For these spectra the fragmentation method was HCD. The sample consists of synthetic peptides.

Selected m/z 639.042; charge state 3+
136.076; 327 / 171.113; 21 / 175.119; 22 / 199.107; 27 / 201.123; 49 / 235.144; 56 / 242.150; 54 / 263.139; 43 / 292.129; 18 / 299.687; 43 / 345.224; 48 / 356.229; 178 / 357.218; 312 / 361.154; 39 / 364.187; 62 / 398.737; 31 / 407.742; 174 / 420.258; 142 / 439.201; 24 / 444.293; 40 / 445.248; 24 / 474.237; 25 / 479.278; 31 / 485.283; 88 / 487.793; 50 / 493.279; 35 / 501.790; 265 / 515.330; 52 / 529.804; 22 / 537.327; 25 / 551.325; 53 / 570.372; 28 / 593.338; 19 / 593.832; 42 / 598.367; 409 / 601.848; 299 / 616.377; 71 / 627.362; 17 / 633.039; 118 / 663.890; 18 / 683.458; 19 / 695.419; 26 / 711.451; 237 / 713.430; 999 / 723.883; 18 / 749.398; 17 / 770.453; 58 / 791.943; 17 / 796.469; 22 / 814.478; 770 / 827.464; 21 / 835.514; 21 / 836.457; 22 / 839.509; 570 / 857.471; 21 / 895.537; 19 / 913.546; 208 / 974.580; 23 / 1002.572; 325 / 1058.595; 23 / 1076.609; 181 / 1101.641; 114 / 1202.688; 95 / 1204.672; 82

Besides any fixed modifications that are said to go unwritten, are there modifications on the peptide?
The answer is no.

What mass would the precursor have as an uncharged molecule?
Taking the proton mass 1.00728 off the m/z and then multiplying by 3 gives 1914.104 Da.

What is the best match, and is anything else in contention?
  RTINILQYVTPTAVGIR (very strong)

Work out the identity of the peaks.
imm(Y) at 136.076, internal-AV at 171.113, y1 at 175.119, internal-TP at 199.107, internal-VT at 201.123, internal-YV-CO at 235.144, internal-LQ at 242.150, internal-YV at 263.139, internal-QY at 292.129, b5²⁺ at 299.687, y3 at 345.224, b6²⁺ at 356.229, y7²⁺ at 357.218, internal-YVT at 364.187, y8-H2O²⁺ at 398.737, y8²⁺ at 407.742, b7²⁺ at 420.258, y4 at 444.293, b4 at 485.283, b8-NH3²⁺ at 493.279, b8²⁺ at 501.790, y5 at 515.330, y10-H2O²⁺ at 529.804, b9²⁺ at 551.325, a5 at 570.372, b10-NH3²⁺ at 593.338, y11-H2O²⁺ at 593.832, b5 at 598.367, b10²⁺ at 601.848, y6 at 616.377, p-H2O³⁺ at 633.039, a6 at 683.458, y7-H2O at 695.419, b6 at 711.451, y7 at 713.430, y8-H2O at 796.469, y8 at 814.478, b7 at 839.509, y9-H2O at 895.537, y9 at 913.546, a8 at 974.580, b8 at 1002.572, y10-H2O at 1058.595, y10 at 1076.609, b9 at 1101.641, b10 at 1202.688, y11 at 1204.672

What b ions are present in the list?
b4, b5, b6, b7, b8, b9 and b10.